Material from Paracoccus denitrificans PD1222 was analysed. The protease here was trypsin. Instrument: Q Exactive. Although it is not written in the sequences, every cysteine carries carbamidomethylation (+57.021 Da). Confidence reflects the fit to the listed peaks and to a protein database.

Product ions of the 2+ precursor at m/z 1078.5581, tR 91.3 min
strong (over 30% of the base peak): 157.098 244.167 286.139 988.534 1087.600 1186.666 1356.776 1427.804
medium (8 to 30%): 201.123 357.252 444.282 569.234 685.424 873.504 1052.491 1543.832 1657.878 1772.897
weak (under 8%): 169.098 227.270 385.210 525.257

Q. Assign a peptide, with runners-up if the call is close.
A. {"GVEVDNDAGIVVDSTGALSLPK": "99%"}

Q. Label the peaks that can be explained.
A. b2 = 157.098, internal LS = 201.123, y2 = 244.167, b3 = 286.139, y3 = 357.252, b4 = 385.210, y4 = 444.282, y7 = 685.424, y9 = 873.504, y10 = 988.534, b11-NH3 = 1052.491, y11 = 1087.600, y12 = 1186.666, y14 = 1356.776, y15 = 1427.804